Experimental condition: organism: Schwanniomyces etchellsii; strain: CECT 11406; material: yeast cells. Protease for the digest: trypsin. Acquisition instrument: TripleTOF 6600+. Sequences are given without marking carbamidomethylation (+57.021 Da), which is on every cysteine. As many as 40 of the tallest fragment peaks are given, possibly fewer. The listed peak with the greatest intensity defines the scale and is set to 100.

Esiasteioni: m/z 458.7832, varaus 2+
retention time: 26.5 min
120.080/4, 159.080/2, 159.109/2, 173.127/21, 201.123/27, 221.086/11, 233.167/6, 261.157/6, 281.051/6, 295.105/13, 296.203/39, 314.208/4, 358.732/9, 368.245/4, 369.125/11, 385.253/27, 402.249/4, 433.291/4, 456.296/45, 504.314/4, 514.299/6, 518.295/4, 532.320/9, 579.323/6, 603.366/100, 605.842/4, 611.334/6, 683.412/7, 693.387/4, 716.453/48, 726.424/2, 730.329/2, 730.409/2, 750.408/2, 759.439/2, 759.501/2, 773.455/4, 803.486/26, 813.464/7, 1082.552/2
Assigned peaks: {"y(3) +PIR": 385.25, "y(4) +A": 456.30, "y(5) +F": 603.37, "y(6) +L": 716.45, "y(6) 2+": 358.73, "y(7) +S": 803.49, "y(7) 2+": 402.25, "b(2) +LS": 201.12, "b(3) +L": 314.21, "b(5) +FA": 532.32, "b(3)-H2O": 296.20, "b(5)-H2O": 514.30, "a(2)": 173.13, "imm F": 120.08}
Putative peptide: LSLFAPIR
Match confidence: 99%
Cleavages seen: 5 of 7
Measured neutral mass: 915.552 Da